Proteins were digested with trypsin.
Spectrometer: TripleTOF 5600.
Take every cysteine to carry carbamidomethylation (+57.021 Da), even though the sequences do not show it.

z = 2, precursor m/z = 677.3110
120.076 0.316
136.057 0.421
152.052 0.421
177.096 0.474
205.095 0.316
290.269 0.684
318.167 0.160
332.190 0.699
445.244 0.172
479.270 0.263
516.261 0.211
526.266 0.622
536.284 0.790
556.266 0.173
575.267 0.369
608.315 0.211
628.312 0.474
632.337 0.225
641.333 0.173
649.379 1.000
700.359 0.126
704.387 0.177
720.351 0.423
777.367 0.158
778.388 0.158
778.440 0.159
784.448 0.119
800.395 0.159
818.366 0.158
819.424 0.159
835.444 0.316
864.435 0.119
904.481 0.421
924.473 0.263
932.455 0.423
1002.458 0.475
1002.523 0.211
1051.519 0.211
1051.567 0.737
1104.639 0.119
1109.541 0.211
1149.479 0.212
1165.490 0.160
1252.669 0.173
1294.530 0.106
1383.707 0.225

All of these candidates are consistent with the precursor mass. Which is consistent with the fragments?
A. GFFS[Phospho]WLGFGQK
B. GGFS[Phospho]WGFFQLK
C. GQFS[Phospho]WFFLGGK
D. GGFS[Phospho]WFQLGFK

Select A (GFFS[Phospho]WLGFGQK). Matched ions (b and y): 8 for A, 0 for B, 0 for C and 0 for D.

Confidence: confident, 99%
Fragment ions: 205.095: b2, 332.190: y3, 479.270: y4, 526.266: y9-H3PO4++, 536.284: y5, 575.267: y9++, 628.312: parent-H3PO4++, 632.337: y6-NH3, 649.379: y6, 720.351: b6-H3PO4, 777.367: b7-H3PO4, 835.444: y7, 904.481: y8-H3PO4, 1002.458: y8, 1051.519: y9-H3PO4, 1109.541: b10-H3PO4